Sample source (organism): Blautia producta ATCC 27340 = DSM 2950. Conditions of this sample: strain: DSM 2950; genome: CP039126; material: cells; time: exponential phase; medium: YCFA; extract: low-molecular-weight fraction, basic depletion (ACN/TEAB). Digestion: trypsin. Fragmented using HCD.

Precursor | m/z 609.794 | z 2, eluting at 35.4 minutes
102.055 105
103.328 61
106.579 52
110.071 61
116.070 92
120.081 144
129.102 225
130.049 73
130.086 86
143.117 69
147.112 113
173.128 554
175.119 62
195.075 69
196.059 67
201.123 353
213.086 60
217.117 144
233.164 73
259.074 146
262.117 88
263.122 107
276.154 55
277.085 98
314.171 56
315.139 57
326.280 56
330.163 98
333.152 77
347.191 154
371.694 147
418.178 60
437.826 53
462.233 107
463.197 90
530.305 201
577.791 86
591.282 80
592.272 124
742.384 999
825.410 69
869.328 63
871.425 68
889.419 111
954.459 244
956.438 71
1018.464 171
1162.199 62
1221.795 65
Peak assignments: [(175.119, "y(1)+ +R"), (530.305, "y(5)+"), (742.384, "y(7)+ +PD"), (371.694, "y(7)++"), (889.419, "y(8)+ +M(ox)"), (1018.464, "y(9)+ +E"), (201.123, "b(2)+ +TV"), (330.163, "b(3)+ +E"), (954.459, "y(9)-CH4SO+"), (173.128, "a(2)+"), (577.791, "prec-CH4SO++"), (213.086, "internal-PD"), (259.074, "internal-EM(ox)-H2O"), (277.085, "internal-EM(ox)"), (102.055, "Imm-E")]
Sequence: TVEM(ox)PDNAAVR
Certainty: 98%
Modifications: oxidation on M4
Monoisotopic mass: 1217.5710 Da
Backbone bonds with an ion: 5 of 10
Protein: Large ribosomal subunit protein uL30 (rpmD, A0ABX6JFH4)
Position in protein: 35-45
Precursor neutral mass: 1217.573 Da
Order not shown by the fragments: T1-V2, P5-D6, N7-V10